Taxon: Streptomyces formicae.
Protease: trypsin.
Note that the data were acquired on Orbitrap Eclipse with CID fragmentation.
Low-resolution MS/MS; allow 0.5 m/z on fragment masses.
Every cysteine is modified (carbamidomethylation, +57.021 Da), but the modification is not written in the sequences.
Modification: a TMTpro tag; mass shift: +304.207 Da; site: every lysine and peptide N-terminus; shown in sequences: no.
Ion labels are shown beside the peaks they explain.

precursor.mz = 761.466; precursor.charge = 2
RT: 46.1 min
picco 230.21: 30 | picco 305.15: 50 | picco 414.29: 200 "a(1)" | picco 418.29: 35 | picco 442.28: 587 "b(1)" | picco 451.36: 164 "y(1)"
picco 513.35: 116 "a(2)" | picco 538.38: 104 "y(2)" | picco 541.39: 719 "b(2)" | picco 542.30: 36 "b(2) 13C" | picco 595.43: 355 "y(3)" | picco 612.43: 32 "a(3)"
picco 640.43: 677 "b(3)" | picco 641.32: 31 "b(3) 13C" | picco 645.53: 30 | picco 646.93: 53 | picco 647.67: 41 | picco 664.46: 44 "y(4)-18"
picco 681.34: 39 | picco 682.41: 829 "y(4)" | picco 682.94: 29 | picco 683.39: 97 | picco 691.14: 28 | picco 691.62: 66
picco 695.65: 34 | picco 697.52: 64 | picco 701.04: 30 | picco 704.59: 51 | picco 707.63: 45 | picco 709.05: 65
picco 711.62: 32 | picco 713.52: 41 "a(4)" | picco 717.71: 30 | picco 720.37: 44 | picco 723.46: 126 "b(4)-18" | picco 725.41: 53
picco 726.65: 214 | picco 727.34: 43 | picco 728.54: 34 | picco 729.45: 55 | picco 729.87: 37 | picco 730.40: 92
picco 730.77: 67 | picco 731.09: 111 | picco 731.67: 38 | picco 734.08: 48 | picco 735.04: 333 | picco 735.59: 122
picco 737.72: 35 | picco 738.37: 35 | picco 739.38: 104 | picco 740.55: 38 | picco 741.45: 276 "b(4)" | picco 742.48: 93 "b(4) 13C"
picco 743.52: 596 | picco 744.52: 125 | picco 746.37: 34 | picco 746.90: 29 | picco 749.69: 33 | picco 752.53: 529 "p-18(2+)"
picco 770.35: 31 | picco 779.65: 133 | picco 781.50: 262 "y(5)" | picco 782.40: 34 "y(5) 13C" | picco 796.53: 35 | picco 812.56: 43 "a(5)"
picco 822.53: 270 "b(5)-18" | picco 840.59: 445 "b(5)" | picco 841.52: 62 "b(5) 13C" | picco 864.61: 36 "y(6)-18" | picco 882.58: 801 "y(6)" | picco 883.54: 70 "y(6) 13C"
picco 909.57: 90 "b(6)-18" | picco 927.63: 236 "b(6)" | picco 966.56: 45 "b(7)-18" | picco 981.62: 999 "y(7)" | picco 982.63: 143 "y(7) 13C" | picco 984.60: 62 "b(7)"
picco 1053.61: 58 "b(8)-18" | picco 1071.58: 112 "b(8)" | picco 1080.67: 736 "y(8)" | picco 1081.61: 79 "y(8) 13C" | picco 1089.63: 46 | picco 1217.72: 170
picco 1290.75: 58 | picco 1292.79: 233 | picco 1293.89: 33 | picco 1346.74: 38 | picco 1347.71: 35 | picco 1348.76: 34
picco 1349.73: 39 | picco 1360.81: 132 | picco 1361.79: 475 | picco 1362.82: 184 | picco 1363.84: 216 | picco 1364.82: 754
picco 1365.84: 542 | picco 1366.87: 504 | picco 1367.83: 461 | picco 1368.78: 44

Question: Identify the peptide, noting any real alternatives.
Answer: HVVTVSGSK, secure, 99%

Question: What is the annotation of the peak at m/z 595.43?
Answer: m/z 595.43 is assigned as y(3), that is, the last 3 residues (GSK), charge 1+.

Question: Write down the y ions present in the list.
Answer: y1, y2, y3, y4, y5, y6, y7 and y8.

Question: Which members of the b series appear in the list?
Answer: b1, b2, b3, b4, b5, b6, b7 and b8.

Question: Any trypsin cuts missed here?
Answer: None.